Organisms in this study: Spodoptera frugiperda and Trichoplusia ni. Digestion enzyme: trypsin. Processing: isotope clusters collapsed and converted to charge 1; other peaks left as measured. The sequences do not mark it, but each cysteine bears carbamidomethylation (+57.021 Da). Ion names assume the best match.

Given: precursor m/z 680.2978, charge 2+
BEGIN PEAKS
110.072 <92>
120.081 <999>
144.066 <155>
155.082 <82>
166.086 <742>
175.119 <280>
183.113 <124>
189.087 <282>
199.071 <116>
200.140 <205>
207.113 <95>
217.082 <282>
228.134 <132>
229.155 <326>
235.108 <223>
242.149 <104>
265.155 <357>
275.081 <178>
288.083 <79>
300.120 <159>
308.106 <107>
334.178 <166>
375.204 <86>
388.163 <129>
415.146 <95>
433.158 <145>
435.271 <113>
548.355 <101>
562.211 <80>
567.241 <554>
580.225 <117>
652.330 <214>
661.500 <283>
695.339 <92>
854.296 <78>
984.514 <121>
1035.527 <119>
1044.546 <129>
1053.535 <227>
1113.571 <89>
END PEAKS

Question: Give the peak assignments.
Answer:
- 166.086: y1 +F
- 265.155: y2 +V
- 217.082: b2 +DT
- 433.158: b4 +TD
- 580.225: b5 +F
- 854.296: b7 +CN
- 375.204: y3-H2O
- 199.071: b2-H2O
- 300.120: b3-H2O
- 415.146: b4-H2O
- 562.211: b5-H2O
- 189.087: a2
- 200.140: int(NI-CO)
- 228.134: int(NI)
- 242.149: int(IQ)
- 275.081: int(CN)
- 308.106: int(FC)
- 388.163: int(CNI)
- 120.081: immonium F

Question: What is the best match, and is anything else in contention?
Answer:
  DTTDFCNIQVF (99%)

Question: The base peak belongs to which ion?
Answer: For m/z 120.081, the assignment is immonium F: the immonium ion of phenylalanine.